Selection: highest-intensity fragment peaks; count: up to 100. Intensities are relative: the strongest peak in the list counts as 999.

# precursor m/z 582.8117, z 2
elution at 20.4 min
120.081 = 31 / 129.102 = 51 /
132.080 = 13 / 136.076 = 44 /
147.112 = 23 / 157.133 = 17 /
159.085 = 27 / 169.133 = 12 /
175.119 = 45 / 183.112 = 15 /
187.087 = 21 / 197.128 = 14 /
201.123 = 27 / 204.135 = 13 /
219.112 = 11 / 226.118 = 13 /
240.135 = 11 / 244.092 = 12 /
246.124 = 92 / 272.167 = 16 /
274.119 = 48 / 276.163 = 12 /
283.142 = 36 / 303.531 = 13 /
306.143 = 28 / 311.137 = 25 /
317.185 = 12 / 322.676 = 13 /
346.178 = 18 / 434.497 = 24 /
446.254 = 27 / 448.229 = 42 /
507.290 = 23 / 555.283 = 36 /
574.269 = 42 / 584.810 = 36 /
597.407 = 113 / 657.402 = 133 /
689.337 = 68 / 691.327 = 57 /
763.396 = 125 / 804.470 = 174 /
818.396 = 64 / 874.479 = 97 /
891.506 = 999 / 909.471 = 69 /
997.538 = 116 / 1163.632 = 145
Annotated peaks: 120.081 immonium F | 129.102 y1-H2O | 147.112 y1 | 169.133 int PV-CO | 183.112 int VT-H2O | 197.128 int PV | 201.123 int VT | 246.124 a2 | 274.119 b2 | 446.254 y8++ | 448.229 int SFGR | 657.402 y6 | 804.470 y7 | 818.396 b7 | 874.479 y8-NH3 | 891.506 y8
Ranking:
  SWSFGRPVTK: very high, 99%
Chemical formula: C54H81N15O14 | Monoisotopic mass: 1163.6087 Da | Error: +0.1 ppm | Intensity explained: 60% | Backbone bonds with an ion: 5 of 9 | Taxon: Chlamydomonas reinhardtii | Residues the ladder does not order: S1-W2, G5-P7, V8-T9

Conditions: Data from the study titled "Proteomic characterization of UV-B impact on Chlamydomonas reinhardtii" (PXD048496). Source organism: Chlamydomonas reinhardtii. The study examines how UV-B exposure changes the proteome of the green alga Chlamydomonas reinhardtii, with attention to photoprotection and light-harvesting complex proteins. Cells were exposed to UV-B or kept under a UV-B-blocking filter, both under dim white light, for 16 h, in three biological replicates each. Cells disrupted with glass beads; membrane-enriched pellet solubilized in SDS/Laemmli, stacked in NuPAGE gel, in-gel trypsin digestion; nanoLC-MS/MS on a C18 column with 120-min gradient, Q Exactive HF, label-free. The sample: material: cells, membrane-enriched pellet; treatment: UV-B; time: 16 h; medium: High Salt Medium. Digestion enzyme: trypsin. Mass spectrometer used: Q Exactive HF.